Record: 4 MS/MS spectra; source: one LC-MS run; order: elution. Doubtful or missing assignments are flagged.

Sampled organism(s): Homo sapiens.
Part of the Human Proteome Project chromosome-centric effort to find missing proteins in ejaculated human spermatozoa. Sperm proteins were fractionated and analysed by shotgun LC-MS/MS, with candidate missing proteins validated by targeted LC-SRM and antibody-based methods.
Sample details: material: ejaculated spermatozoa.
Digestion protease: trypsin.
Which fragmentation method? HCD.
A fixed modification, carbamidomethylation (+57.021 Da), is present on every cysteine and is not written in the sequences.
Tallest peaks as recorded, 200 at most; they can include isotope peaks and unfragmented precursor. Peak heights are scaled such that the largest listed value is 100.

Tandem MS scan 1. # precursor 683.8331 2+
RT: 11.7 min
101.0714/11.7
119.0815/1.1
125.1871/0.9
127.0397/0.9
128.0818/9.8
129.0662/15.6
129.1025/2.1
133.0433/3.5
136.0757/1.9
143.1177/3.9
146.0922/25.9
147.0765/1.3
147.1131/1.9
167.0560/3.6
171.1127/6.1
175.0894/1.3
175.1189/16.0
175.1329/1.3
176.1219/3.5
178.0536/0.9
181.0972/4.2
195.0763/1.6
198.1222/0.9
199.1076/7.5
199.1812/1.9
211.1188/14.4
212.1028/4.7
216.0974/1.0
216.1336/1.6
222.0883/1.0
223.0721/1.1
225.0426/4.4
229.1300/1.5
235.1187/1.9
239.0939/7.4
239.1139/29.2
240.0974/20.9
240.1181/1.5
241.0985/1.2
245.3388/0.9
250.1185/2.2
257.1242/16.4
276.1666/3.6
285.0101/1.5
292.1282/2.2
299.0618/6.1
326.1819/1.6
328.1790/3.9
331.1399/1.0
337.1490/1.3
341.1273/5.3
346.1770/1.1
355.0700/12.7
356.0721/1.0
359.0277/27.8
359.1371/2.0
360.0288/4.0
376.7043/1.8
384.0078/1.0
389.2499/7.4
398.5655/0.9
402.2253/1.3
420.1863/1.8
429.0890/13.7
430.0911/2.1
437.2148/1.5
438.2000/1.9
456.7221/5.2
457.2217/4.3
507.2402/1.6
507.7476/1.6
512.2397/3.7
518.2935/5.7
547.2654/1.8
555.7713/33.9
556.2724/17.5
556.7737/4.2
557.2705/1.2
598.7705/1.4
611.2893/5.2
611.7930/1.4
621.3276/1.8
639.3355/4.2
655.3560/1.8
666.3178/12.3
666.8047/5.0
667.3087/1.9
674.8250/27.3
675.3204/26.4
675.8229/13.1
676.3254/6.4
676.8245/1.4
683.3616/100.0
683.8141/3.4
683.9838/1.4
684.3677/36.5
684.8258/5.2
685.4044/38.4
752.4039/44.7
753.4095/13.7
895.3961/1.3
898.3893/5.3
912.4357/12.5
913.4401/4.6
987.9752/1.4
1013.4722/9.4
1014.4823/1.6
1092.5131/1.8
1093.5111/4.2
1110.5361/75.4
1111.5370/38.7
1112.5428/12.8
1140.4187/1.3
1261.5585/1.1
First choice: QQPTCPHELTR, 99%
Precursor mass error: +4.2 ppm; Bonds covered: 9 of 10; Protein: Cilia- and flagella-associated protein 77 (CFAP77, Q6ZQR2)
Peak identities:
ion	m/z
y1	175.1189
y2	276.1666
y3	389.2499
y4	518.2935
y5	655.3560
y5^2+	328.1790
y6	752.4039
y6^2+	376.7043
y7	912.4357
y7^2+	456.7221
y8^2+	507.2402
y9	1110.5361
y9^2+	555.7713
b2	257.1242
y9-NH3	1093.5111
y10-NH3^2+	611.2893
b2-H2O	239.1139
b2-NH3	240.0974
b3-NH3	337.1490
b4-H2O	437.2148
b4-NH3	438.2000
a1	101.0714
a2	229.1300
a3	326.1819
precursor-H2O^2+	674.8250
internal PT-CO	171.1127
internal PT-H2O	181.0972
internal PT	199.1076
internal PH	235.1187
internal PTC-H2O	341.1273
internal PTC	359.1371
C(cam) immonium	133.0433
y1 13C	176.1219
b2-H2O 13C	240.1181
b2-NH3 13C	241.0985
y7^2+ 13C	457.2217
y9^2+ 13C	556.2724
y9^2+ 13C2	556.7737
y9^2+ 13C3	557.2705
y10-NH3^2+ 13C	611.7930
precursor-H2O^2+ 13C	675.3204
precursor-H2O^2+ 13C2	675.8229
precursor-H2O^2+ 13C3	676.3254
y6 13C	753.4095
y7 13C	913.4401
y9 13C	1111.5370
y9 13C2	1112.5428

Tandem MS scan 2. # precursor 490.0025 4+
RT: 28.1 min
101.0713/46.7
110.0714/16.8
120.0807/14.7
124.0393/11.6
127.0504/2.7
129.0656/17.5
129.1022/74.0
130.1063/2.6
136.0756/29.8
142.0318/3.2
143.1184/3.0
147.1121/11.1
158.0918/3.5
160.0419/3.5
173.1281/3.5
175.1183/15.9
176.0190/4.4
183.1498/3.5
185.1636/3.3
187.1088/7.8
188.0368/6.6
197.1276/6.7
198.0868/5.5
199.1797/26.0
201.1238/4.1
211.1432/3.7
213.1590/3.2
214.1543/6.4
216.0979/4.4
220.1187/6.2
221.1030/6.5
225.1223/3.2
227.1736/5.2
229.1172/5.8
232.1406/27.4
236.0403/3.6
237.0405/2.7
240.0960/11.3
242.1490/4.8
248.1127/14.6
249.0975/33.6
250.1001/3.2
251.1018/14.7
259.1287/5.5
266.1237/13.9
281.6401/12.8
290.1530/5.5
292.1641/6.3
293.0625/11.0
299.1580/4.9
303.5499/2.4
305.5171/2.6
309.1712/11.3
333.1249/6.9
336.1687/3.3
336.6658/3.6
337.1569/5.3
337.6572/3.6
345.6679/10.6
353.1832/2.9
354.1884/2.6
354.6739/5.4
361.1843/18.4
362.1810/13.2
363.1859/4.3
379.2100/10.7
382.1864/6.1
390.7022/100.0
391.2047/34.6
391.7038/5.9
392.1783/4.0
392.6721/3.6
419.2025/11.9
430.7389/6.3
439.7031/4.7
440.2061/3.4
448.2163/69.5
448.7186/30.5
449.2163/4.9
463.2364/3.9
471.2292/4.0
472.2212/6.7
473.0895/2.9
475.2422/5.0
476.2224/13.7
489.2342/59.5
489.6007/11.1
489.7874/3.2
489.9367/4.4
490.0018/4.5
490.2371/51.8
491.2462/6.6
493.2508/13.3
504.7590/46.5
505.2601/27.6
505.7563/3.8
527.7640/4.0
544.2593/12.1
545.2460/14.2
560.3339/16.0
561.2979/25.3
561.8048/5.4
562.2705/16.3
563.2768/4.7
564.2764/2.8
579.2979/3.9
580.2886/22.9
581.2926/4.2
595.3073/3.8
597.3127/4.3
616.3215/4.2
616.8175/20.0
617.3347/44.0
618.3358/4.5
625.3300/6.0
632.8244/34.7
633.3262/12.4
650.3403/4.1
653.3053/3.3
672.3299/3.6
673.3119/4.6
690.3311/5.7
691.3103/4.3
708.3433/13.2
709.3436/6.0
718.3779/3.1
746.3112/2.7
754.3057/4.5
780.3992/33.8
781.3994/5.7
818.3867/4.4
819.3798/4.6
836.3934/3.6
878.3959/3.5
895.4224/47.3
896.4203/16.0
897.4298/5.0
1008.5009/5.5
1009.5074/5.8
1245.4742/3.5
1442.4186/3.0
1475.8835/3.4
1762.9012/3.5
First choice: QHLGGSQQLLN[Deamidated]YKQEGR, 99%
Precursor mass error: -0.2 ppm; Bonds covered: 13 of 16; Protein: Semenogelin-2 (SEMG2, Q02383)
Peak identities:
ion	m/z
y1	175.1183
y2	232.1406
y3	361.1843
y5	617.3347
y5^2+	309.1712
y6	780.3992
y6^2+	390.7022
y7	895.4224
y7^2+	448.2163
y8	1008.5009
y8^2+	504.7590
y9^2+	561.2979
y10^2+	625.3300
b2	266.1237
b3	379.2100
b5	493.2508
b6	580.2886
b7	708.3433
b7^2+	354.6739
b8	836.3934
b9^2+	475.2422
y1-NH3	158.0918
y4-H2O	471.2292
y4-NH3	472.2212
y6-NH3^2+	382.1864
y7-NH3	878.3959
y7-NH3^2+	439.7031
y10-H2O^2+	616.3215
y10-NH3^2+	616.8175
b2-H2O	248.1127
b2-NH3	249.0975
b3-NH3	362.1810
b4-NH3	419.2025
b5-NH3	476.2224
b6-H2O	562.2705
b6-H2O^2+	281.6401
b7-H2O	690.3311
b7-NH3	691.3103
b7-H2O^2+	345.6679
b8-H2O	818.3867
b8-NH3	819.3798
a1	101.0713
precursor^4+	490.0018
internal SQ-H2O	198.0868
internal LL-CO	199.1797
internal LN[Deamidated]-CO	201.1238
internal QL-CO	214.1543
internal SQ	216.0979
internal LL	227.1736
internal LN[Deamidated]	229.1172
internal QL	242.1490
internal YK	292.1641
internal LN[Deamidated]Y	392.1783
H immonium	110.0714
Y immonium	136.0756
b2-NH3 13C	250.1001
b3-NH3 13C	363.1859
y6^2+ 13C	391.2047
y6^2+ 13C2	391.7038
y7-NH3^2+ 13C	440.2061
y7^2+ 13C	448.7186
y7^2+ 13C2	449.2163
y8^2+ 13C	505.2601
y9^2+ 13C	561.8048
b6-H2O 13C	563.2768
b6-H2O 13C2	564.2764
b6 13C	581.2926
y5 13C	618.3358
b7 13C	709.3436
y6 13C	781.3994
y7 13C	896.4203
y7 13C2	897.4298
y8 13C	1009.5074

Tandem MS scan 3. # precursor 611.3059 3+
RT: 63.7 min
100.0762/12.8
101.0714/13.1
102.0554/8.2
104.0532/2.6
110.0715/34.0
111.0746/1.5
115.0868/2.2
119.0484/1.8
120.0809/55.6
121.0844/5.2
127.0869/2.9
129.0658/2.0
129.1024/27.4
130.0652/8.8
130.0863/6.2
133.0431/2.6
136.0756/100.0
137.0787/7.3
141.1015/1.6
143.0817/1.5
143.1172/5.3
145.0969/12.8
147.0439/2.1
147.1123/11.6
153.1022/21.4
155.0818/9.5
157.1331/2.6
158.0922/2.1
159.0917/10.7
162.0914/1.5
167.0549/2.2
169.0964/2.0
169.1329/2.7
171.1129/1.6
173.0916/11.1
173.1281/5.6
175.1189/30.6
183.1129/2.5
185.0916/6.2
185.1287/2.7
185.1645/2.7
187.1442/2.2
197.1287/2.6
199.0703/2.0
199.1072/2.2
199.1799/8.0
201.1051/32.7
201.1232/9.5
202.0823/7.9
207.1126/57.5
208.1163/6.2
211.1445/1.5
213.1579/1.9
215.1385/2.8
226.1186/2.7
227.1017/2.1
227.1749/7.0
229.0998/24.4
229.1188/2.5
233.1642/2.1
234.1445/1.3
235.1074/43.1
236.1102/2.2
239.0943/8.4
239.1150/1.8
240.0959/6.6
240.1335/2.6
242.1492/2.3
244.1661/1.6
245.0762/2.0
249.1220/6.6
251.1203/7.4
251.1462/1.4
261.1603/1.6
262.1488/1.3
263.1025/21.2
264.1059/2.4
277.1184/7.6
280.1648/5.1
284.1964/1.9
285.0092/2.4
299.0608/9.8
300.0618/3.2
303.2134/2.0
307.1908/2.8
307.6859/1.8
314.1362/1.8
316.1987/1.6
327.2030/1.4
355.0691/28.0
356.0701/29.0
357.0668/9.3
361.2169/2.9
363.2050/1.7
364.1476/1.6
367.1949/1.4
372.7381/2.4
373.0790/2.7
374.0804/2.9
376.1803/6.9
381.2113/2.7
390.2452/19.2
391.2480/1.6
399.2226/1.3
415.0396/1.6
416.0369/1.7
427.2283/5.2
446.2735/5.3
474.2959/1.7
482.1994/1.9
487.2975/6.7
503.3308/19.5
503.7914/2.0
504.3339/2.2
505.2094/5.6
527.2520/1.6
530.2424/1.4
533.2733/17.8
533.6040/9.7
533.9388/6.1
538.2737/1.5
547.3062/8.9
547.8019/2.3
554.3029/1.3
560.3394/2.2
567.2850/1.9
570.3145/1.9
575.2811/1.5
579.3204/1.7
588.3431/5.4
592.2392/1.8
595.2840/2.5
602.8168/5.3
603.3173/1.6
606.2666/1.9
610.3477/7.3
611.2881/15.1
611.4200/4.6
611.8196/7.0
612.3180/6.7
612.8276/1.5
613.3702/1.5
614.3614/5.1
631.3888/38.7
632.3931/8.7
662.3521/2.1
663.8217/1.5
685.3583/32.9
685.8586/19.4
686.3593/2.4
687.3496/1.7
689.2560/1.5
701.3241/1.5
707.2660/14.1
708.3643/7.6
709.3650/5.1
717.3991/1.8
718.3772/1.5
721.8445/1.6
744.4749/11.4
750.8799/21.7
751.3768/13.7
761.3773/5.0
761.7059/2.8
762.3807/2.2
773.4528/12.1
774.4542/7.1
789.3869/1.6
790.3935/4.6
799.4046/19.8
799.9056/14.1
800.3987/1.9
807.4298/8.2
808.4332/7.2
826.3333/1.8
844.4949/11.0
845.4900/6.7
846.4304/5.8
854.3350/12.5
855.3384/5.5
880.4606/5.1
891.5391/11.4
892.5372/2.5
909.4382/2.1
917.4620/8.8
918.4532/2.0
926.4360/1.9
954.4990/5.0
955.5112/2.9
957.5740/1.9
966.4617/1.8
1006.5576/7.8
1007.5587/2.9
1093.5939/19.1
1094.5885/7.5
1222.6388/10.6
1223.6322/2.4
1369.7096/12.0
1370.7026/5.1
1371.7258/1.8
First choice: YAPMFESDFIQISKR, 99%
Precursor mass error: -0.9 ppm; Bonds covered: 13 of 14; Protein: Golgi-associated RAB2 interactor protein 6 (GARIN6, Q8NEG0)
Peak identities:
ion	m/z
y1	175.1189
y2	303.2134
y3	390.2452
y4	503.3308
y5	631.3888
y5^2+	316.1987
y6	744.4749
y6^2+	372.7381
y7	891.5391
y7^2+	446.2735
y8	1006.5576
y8^2+	503.7914
y9	1093.5939
y9^2+	547.3062
y10	1222.6388
y11	1369.7096
y11^2+	685.3583
y12^2+	750.8799
y13^2+	799.4046
y13^3+	533.2733
b2	235.1074
b7	826.3333
y1-NH3	158.0922
y5-H2O	613.3702
y5-NH3	614.3614
y5-H2O^2+	307.1908
y5-NH3^2+	307.6859
y10-H2O^2+	602.8168
y13-H2O^2+	790.3935
a2	207.1126
internal AP-CO	141.1015
internal AP	169.0964
internal IS-CO	173.1281
internal IS-H2O	183.1129
internal PM-CO	201.1051
internal IS	201.1232
internal PM	229.0998
internal FI-CO	233.1642
internal IQ	242.1492
internal FE-CO	249.1220
internal FI	261.1603
internal DF	263.1025
internal FE	277.1184
internal FES	364.1476
internal PMFE	505.2094
internal PMFES	592.2392
internal PMFESD	707.2660
Q immonium	101.0714
E immonium	102.0554
M immonium	104.0532
F immonium	120.0809
Y immonium	136.0756
F immonium 13C	121.0844
Y immonium 13C	137.0787
a2 13C	208.1163
b2 13C	236.1102
internal DF 13C	264.1059
y3 13C	391.2480
y4 13C	504.3339
y13^3+ 13C	533.6040
y13^3+ 13C2	533.9388
y10-H2O^2+ 13C	603.3173
y5 13C	632.3931
y11^2+ 13C	685.8586
y11^2+ 13C2	686.3593
y12^2+ 13C	751.3768
y13^2+ 13C	799.9056
y7 13C	892.5372
y8 13C	1007.5587
y9 13C	1094.5885
y10 13C	1223.6322
y11 13C	1370.7026
Probably mixed in: ATAGDTHLGGEDFDNRLVSHFVEEFKR (5+, m/z 610.30): b2 173.0916, y4 579.3204, y5 708.3643, y6 807.4298, y7 954.4990

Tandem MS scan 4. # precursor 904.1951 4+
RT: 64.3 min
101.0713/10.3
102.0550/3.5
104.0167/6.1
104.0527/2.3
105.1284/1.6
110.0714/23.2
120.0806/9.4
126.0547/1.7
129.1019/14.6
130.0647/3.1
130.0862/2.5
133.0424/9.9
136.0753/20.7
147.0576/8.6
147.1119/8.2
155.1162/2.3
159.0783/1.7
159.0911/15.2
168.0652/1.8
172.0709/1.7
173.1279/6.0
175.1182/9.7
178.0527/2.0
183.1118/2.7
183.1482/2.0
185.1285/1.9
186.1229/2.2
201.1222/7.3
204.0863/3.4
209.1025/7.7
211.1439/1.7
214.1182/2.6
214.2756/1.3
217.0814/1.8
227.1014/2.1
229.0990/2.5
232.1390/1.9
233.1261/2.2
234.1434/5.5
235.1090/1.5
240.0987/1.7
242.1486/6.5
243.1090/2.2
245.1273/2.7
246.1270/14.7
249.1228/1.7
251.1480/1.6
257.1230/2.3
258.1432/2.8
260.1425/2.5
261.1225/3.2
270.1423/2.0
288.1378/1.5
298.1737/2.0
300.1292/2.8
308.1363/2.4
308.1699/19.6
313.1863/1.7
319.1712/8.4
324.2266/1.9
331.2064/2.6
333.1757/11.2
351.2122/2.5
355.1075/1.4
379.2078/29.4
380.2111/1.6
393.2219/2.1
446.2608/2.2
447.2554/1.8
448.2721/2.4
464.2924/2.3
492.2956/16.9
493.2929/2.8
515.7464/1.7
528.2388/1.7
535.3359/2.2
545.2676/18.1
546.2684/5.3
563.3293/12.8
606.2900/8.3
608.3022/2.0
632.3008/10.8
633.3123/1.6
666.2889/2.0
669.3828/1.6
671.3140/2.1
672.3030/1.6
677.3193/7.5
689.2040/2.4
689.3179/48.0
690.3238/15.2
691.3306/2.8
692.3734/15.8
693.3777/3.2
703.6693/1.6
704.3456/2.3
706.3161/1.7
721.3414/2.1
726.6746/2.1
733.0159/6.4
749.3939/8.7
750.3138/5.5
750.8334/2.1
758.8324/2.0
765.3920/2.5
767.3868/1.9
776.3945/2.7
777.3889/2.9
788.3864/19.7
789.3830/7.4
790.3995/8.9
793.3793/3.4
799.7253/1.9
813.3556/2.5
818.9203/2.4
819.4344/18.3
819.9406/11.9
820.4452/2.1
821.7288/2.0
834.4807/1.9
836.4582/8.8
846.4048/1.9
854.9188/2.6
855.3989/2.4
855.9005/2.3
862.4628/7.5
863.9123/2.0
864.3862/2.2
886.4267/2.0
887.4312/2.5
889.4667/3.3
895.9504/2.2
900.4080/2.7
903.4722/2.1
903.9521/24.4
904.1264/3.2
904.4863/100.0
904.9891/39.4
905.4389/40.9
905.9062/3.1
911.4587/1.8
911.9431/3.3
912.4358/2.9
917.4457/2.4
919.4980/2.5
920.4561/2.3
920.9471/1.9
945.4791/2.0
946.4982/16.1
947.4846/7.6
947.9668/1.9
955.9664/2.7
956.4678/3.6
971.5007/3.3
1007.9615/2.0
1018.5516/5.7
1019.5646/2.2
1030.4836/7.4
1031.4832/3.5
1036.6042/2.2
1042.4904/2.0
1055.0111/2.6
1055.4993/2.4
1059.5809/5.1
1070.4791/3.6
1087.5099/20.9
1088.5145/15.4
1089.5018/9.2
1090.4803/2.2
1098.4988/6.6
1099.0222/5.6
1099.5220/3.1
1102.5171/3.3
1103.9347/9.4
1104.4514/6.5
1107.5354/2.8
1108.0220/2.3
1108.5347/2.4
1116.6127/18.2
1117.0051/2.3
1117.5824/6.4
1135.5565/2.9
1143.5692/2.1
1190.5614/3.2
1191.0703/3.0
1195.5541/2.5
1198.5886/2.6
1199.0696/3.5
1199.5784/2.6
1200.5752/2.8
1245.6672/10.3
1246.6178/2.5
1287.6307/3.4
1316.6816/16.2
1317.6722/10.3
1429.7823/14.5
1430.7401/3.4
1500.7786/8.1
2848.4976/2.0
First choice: Q[Deamidated]QCDTSHKTPFVSPLLASQSLSIGNQVGSPESGR, 35%; or QQ[Deamidated]CDTSHKTPFVSPLLASQSLSIGNQVGSPESGR, 35%; or QQCDTSHKTPFVSPLLASQ[Deamidated]SLSIGNQVGSPESGR, 15%; or anything else, 15%
These differ only in where the modification sits.
Protein: Acrosin-binding protein (ACRBP, Q8NEB7)
Peak identities (best match):
ion	m/z
y1	175.1182
y2	232.1390
y3	319.1712
y5	545.2676
y6	632.3008
y7	689.3179
y8	788.3864
y10	1030.4836
y10^2+	515.7464
y11	1087.5099
y12	1200.5752
y13	1287.6307
y18^2+	887.4312
y27^3+	919.4980
b11^2+	666.2889
b17^2+	956.4678
b20^2+	1107.5354
b21^3+	776.3945
y5-NH3	528.2388
y6-NH3^2+	308.1363
y7-H2O	671.3140
y7-NH3	672.3030
y11-NH3	1070.4791
b2-H2O	240.0987
b13-NH3^2+	750.8334
b15-H2O^2+	855.3989
b16-H2O^2+	911.9431
b17-NH3^2+	947.9668
b19-H2O^2+	1055.0111
b19-NH3^2+	1055.4993
b20-H2O^2+	1098.4988
b20-NH3^2+	1099.0222
b22-H2O^2+	1198.5886
b22-NH3^2+	1199.0696
a1	102.0550
internal SIG	258.1432
internal SPL	298.1737
internal GNQ	300.1292
internal PLL	324.2266
Q immonium	101.0713
H immonium	110.0714
F immonium	120.0806
C(cam) immonium	133.0424
y5 13C	546.2684
y7 13C	690.3238
y7 13C2	691.3306
y8 13C	789.3830
b15-H2O^2+ 13C	855.9005
y10 13C	1031.4832
y11 13C	1088.5145
b20-NH3^2+ 13C	1099.5220
b22-NH3^2+ 13C	1199.5784